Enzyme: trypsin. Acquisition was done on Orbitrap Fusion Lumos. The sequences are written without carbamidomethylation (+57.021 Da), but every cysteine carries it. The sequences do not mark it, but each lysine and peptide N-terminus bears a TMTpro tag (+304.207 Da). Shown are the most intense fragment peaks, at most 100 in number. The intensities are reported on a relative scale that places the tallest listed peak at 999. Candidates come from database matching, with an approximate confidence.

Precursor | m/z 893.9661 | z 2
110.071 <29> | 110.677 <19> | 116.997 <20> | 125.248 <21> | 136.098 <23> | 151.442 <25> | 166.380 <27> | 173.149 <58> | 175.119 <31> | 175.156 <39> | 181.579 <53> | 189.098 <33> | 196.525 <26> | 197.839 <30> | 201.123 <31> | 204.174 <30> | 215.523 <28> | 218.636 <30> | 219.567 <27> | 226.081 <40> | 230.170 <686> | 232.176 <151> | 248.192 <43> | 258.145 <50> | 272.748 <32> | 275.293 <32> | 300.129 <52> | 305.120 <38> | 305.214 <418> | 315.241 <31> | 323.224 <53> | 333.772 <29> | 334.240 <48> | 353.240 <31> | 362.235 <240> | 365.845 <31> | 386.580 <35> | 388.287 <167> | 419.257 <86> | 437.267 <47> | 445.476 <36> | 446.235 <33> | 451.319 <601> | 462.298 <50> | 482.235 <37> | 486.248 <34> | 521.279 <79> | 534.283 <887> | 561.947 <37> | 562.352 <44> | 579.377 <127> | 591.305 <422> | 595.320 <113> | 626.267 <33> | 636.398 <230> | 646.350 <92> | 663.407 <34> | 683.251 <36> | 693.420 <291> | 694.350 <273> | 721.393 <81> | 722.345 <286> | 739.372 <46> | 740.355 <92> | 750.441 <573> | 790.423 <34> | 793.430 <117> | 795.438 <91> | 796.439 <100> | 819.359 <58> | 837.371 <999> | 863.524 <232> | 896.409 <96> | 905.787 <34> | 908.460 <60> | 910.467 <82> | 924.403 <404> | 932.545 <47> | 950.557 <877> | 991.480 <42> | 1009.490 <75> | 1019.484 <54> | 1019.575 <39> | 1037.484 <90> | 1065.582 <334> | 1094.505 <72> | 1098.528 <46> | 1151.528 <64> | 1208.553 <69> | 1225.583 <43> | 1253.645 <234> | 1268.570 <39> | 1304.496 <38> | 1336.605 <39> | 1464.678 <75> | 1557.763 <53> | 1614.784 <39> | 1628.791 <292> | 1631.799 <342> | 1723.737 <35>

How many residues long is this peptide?
The peptide is 13 residues long.

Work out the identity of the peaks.
451.319 y1 +K, 579.377 y2 +Q, 636.398 y3 +G, 693.420 y4 +G, 750.441 y5 +G, 863.524 y6 +I, 950.557 y7 +S, 1065.582 y8 +N[+0.9840], 1253.645 y10 +GM, 362.235 b1 +G, 419.257 b2 +G, 534.283 b3 +D, 591.305 b4 +G, 722.345 b5 +M, 837.371 b6 +N[+0.9840], 924.403 b7 +S, 1037.484 b8 +I, 1094.505 b9 +G, 1151.528 b10 +G, 1208.553 b11 +G, 1336.605 b12 +Q, 562.352 y2-NH3, 932.545 y7-H2O, 819.359 b6-H2O, 1019.484 b8-H2O, 334.240 a1, 694.350 a5, 896.409 a7, 1009.490 a8, 201.123 SI internal, 258.145 SIG internal, 300.129 GGGQ internal, 305.214 whole tag

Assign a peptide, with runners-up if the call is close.
1) GGDGMN[+0.9840]SIGGGQK [0.99]

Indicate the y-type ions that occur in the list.
y1, y2, y3, y4, y5, y6, y7, y8 and y10.